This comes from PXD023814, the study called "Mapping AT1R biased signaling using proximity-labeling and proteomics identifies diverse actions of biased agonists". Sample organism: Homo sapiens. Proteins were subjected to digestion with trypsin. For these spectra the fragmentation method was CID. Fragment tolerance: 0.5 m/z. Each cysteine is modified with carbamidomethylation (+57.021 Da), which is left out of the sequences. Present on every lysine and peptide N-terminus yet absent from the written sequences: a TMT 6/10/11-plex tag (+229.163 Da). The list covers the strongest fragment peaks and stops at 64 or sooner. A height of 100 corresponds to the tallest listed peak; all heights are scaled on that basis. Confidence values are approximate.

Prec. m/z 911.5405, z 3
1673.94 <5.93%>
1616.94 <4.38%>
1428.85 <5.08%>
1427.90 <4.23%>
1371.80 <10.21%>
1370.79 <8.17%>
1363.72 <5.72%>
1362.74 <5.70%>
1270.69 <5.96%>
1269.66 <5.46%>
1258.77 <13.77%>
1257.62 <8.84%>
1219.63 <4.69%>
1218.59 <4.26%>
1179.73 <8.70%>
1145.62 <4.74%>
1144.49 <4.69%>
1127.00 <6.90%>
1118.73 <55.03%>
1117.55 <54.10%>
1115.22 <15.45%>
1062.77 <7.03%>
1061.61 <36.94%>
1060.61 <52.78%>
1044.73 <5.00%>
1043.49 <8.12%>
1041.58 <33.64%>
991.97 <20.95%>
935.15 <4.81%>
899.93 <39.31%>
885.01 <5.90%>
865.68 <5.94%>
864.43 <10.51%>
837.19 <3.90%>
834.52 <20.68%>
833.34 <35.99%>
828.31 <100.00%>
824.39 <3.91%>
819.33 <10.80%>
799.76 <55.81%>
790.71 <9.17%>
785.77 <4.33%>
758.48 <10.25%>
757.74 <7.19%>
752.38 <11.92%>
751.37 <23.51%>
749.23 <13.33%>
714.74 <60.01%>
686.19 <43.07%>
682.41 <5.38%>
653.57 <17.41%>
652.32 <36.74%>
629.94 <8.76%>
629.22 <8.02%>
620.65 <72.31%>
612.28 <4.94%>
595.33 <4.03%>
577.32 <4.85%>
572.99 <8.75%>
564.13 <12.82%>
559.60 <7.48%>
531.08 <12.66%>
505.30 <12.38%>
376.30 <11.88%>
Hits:
#1 SLFAGQPLTILGSTGPVLVFEK, probability 99%
Modifications: only the fixed ones; Elemental formula: C123[13C]8H212N26[15N]2O34; Precursor error: +2.4 ppm; Share of listed intensity explained: 52%; Organism: Homo sapiens; Residues whose order the peaks leave open: S1-F3, A4-Q6, P7-T9, P16-V17, E21-K22
Labelled peaks: y1 or y4^2+ at 376.30; y2 at 505.30; y7^2+ at 531.08; b9^2+ at 572.99; b3 at 577.32; b10^2+ at 629.22; y3 at 652.32; y10^2+ at 653.57; b11^2+ at 686.19; b12^2+ at 714.74; y4 at 751.37; y4 13C at 752.38; b13^2+ at 757.74; b6 at 833.34; b6 13C at 834.52; y5 at 864.43; b17^2+ at 935.15; b18^2+ at 991.97; b19^2+ at 1041.58; b8 or y18^2+ at 1043.49; y7 at 1060.61; y7 13C at 1061.61; y8 at 1117.55; b9 at 1144.49; y9 at 1218.59; b10 at 1257.62; y11 at 1362.74; y11 13C at 1363.72; b11 at 1370.79; b12 at 1427.90